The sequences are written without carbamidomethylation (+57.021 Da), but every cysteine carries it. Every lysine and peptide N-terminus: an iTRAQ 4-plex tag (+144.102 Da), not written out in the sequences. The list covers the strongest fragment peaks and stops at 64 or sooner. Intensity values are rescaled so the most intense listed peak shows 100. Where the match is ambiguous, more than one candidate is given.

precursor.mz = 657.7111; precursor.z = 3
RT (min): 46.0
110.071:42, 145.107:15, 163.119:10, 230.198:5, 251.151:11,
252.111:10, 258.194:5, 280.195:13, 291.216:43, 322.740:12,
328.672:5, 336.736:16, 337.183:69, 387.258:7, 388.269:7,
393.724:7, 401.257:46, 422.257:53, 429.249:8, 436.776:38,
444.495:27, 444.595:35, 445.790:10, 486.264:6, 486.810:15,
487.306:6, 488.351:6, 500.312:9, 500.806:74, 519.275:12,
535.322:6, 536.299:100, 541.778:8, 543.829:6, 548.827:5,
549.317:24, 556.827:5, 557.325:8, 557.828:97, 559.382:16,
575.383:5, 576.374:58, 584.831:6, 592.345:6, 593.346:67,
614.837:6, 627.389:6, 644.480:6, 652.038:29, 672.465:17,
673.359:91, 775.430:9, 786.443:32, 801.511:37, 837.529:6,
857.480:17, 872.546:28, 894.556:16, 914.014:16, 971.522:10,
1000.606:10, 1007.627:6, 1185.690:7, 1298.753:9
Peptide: KAALEAQNALHNMK
Confidence: high
Mods: only the fixed ones
Molecular formula: C77[13C]9H147N24[15N]3O23S
Theoretical neutral mass: 1970.1097 Da
Intensity explained: 77%
Bonds covered: 11 of 13
From protein: CUGBP Elav-like family member 1 (CELF1, Q92879)
Position in protein: 70-83
Taxon: Homo sapiens
Assigned peaks: 110.071 = immonium H, 145.107 = whole tag, 251.151 = int(LH), 252.111 = int(HN), 280.195 = b3²⁺, 291.216 = y1, 328.672 = y4-NH3²⁺, 336.736 = b4²⁺, 337.183 = y4²⁺, 393.724 = y5²⁺, 401.257 = b5²⁺, 422.257 = y2, 429.249 = y6²⁺, 436.776 = b6²⁺, 486.264 = y7²⁺, 500.806 = b7²⁺, 519.275 = y3-NH3, 536.299 = y3, 541.778 = y8-NH3²⁺, 548.827 = b8-H2O²⁺, 549.317 = b8-NH3²⁺, 557.828 = b8²⁺, 559.382 = b3, 584.831 = b9-NH3²⁺, 593.346 = b9²⁺, 644.480 = a4, 652.038 = parent-NH3³⁺, 672.465 = b4, 673.359 = y4, 786.443 = y5, 801.511 = b5, 857.480 = y6, 872.546 = b6, 971.522 = y7, 1000.606 = b7, 1185.690 = b9

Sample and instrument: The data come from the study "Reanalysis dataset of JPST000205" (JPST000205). Organism of origin: Homo sapiens. Sample details: strain: HCT116; material: cells; health: colorectal cancer; itraq mix: metastatic clone (116, 117) vs non-metastatic parent clone (114, 115). Digestion of the proteins employed trypsin. The mass spectrometer was LTQ Orbitrap Velos.